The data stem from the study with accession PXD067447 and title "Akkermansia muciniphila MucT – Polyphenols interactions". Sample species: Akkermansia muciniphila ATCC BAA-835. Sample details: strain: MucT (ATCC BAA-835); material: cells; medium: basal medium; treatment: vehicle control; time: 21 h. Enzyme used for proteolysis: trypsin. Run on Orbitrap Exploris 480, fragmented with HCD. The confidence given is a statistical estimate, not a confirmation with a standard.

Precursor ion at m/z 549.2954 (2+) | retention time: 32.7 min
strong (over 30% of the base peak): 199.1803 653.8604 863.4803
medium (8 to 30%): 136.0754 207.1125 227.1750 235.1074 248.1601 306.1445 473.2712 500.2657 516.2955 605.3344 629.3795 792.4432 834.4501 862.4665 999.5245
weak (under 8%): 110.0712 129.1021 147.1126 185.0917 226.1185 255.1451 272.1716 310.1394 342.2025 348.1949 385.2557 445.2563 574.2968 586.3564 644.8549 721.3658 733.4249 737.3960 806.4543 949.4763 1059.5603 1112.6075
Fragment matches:
272.1716,y2 +PR
385.2557,y3 +L
516.2955,y4 +M
629.3795,y5 +L
792.4432,y6 +Y
863.4803,y7 +A
235.1074,b2 +AY
306.1445,b3 +A
255.1451,y2-NH3
207.1125,a2
136.0754,immonium Y
ID: AYAYLMLPR, 99%
Modifications: none | Calculated mass: 1096.5739 Da | Mass error: +2.1 ppm | Intensity explained: 36% | Bond coverage: 6 of 8 | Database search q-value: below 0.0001 | From protein: Transcription-repair-coupling factor (mfd, A0A6N2TLU5) | Position in protein: 851-859 | Neutral mass: 1096.576 Da
Probable co-eluting peptide: LLDPPLHEFLPQTK, charge 3, m/z 549.97; its peaks: y1 147.1126, b2 227.1750, y2 248.1601, b3 342.2025, y4 473.2712, y5 586.3564, y6 733.4249, y7 862.4665, y8 999.5245, y9 1112.6075